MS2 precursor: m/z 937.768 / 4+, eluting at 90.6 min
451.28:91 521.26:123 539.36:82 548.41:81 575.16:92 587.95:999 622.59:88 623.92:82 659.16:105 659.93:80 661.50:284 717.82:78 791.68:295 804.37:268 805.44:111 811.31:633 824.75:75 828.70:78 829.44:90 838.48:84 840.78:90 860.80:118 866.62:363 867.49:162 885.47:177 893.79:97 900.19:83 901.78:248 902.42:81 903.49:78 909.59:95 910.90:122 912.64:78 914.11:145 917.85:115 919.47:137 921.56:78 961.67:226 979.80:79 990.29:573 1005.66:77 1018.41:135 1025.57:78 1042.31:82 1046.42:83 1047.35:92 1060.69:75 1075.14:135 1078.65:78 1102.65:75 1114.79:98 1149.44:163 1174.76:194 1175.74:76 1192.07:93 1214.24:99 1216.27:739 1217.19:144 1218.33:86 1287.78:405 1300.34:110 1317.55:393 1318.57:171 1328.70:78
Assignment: [TMTpro]-THTC[Carbamidomethyl]PPC[Trioxidation]PAPELLGGPSVFLFPPK[TMTpro]PK[TMTpro]
Probability: 85%
Alternative assignments: other (prob. 15%)
Modified residues: a TMTpro tag on the N-terminus, carbamidomethylation on C4, trioxidation on C7, a TMTpro tag on K24 and a TMTpro tag on K26 | Chemical formula: C154[13C]21H274N34[15N]6O45S2 | Monoisotopic mass: 3747.0350 Da | Intensity explained: 64% | Bonds covered: 13 of 25 | Measured neutral mass: 3747.043 Da
Peak identities:
ion	m/z
y1	451.28
y2	548.41
y4 2+	539.36
y5	1174.76
y5 2+	587.95
y6 2+	661.50
y7 2+	717.82
y8 2+	791.68
y12 2+	961.67
y13 2+	990.29
y17 2+	1216.27
y17 3+	811.31
y19 2+	1300.34
b4	804.37
b7	1149.44
b7 2+	575.16
b8 2+	623.92
b9	1317.55
b13 2+	885.47
b14 2+	914.11
b20 2+	1214.24
b21 2+	1287.78
y4-NH3	1060.69
b17-H2O 2+	1025.57
b18-H2O 2+	1075.14
b4 isotope	805.44
y5 isotope	1175.74
b9 isotope	1318.57

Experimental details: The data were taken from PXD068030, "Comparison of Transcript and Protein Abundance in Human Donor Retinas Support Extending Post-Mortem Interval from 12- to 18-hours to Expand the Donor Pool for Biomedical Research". Species: Homo sapiens. Conditions of this sample: material: retina (macular punch inferior to fovea); mixed in multiplex: post-mortem interval 12 h and 18 h, 7 donors; fraction: high pH fraction 35% acetonitrile. The digesting enzyme was trypsin. Tandem mass spectra were obtained on Orbitrap Eclipse by means of CID fragmentation. Fragment m/z values are accurate only to about 0.5.